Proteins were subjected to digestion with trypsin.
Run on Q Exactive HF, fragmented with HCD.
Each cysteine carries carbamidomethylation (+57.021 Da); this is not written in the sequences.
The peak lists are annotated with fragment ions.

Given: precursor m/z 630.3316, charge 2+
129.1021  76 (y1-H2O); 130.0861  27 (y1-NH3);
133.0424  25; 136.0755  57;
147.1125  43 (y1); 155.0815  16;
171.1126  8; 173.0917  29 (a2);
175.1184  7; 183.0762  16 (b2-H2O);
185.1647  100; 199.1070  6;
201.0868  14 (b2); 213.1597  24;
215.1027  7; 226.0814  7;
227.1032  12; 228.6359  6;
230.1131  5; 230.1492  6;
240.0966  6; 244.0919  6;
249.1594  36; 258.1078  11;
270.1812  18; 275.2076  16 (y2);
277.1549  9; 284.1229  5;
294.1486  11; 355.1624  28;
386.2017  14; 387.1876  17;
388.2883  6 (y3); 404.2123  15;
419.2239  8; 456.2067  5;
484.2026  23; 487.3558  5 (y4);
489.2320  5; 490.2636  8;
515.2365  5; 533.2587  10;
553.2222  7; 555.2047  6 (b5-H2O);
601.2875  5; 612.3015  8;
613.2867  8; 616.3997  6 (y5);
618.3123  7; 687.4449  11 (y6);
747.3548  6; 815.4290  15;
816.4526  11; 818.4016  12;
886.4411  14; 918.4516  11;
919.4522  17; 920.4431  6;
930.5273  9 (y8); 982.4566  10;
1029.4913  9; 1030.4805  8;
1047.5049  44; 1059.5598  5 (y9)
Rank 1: EAENEAEVIKK, probability 90%
Monoisotopic mass: 1258.6405 Da; Share of listed intensity explained: 27%; Observed mass: 1258.649 Da